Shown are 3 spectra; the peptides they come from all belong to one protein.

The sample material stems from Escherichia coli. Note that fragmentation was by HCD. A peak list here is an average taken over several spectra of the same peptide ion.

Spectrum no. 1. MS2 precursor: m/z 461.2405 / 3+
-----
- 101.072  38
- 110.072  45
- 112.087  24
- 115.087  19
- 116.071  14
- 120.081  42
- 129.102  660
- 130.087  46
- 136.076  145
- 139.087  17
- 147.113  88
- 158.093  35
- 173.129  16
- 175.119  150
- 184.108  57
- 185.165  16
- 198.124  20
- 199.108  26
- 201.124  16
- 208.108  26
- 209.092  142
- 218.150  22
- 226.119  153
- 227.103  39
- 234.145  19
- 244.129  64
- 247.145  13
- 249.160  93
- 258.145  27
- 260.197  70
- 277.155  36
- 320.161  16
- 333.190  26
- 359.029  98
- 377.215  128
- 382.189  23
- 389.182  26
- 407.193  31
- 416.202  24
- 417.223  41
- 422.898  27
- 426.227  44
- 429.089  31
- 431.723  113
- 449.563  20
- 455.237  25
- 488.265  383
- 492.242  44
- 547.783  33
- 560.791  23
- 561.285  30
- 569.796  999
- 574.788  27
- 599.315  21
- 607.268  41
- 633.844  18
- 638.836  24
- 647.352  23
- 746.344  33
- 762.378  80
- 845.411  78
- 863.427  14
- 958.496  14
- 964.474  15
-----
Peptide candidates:
1. DKYIVRDDTTR: 99%
Peak identities:
imm. R-NH3 112.09
imm. Y 136.08
y1-NH3 158.09
y1 175.12
b2-H2O 226.12
b2-NH3 227.10
b2 244.13
internal YI-CO 249.16
internal YI 277.16
y3 377.22
y6++ 382.19
b3-H2O 389.18
b3 407.19
y10+++ 422.90
y7++ 431.72
precursor-H2O+++ 455.24
y8++ 488.27
y4 492.24
y9-H2O++ 560.79
y9-NH3++ 561.29
y9++ 569.80
y5 607.27
y10++ 633.84
y6-NH3 746.34
y7-NH3 845.41
y8-NH3 958.50

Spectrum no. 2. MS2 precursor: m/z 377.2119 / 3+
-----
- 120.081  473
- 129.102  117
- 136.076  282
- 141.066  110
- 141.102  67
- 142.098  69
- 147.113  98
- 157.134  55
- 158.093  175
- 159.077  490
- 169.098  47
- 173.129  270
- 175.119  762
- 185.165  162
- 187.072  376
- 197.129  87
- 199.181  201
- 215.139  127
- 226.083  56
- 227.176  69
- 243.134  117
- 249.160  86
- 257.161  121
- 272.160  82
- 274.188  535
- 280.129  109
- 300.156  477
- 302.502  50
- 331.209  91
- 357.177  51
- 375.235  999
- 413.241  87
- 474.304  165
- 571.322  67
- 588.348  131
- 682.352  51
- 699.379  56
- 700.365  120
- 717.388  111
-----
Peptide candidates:
1. DALLENVTVR: 99%
Peak identities:
y1-NH3 158.09
a2 159.08
y1 175.12
b2 187.07
internal LL-CO 199.18
internal LE-CO 215.14
internal LL 227.18
internal LE 243.13
y2-NH3 257.16
a3 272.16
y2 274.19
b3 300.16
internal LEN 357.18
y3 375.24
b4 413.24
y4 474.30
y5-NH3 571.32
y5 588.35
y6-H2O 699.38
y6-NH3 700.37
y6 717.39

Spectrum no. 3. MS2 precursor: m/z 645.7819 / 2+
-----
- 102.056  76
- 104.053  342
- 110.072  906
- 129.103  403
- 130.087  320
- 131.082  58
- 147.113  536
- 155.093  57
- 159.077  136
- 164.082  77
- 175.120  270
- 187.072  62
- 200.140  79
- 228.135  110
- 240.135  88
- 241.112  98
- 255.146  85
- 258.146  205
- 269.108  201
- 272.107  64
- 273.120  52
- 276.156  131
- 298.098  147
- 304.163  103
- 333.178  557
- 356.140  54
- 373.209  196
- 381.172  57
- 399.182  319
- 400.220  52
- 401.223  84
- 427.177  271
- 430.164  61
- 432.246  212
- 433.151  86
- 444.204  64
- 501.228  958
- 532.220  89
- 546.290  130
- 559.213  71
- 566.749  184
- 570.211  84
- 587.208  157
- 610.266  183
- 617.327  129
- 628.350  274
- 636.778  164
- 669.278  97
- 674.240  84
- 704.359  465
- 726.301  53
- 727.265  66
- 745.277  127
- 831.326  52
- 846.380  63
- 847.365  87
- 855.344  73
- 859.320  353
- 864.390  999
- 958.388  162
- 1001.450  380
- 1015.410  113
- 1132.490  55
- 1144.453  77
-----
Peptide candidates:
1. ASMHC[Carbamidomethyl]SANVGEK: 99%
Peak identities:
imm. E 102.06
imm. M 104.05
imm. H 110.07
y1-H2O 129.10
y1-NH3 130.09
a2 131.08
y1 147.11
b2 159.08
internal GE 187.07
internal MH-CO 241.11
y2-H2O 258.15
internal MH 269.11
b3-H2O 272.11
internal SAN 273.12
y2 276.16
internal HC[Carbamidomethyl] 298.10
y3 333.18
internal SMH 356.14
a4 399.18
b4 427.18
b8++ 430.16
y4 432.25
internal C[Carbamidomethyl]SAN 433.15
y9++ 501.23
y5 546.29
a5 559.21
y10++ 566.75
b5 587.21
y11++ 610.27
y6 617.33
precursor-H2O++ 636.78
b6 674.24
y7 704.36
b7-H2O 727.27
b7 745.28
a8 831.33
y8-H2O 846.38
y8-NH3 847.37
b8 859.32
y8 864.39
b9 958.39
y9 1001.45
b10 1015.41
y10 1132.49
b11 1144.45

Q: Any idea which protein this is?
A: Phosphoenolpyruvate carboxykinase (ATP) (pckA, P22259).

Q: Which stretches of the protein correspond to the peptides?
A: DKYIVRDDTTR (69-79), ASMHCSANVGEK (229-240), DALLENVTVR (307-316).

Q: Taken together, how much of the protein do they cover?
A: Of the 540 residues in the protein, the peptides cover 33, or 6%.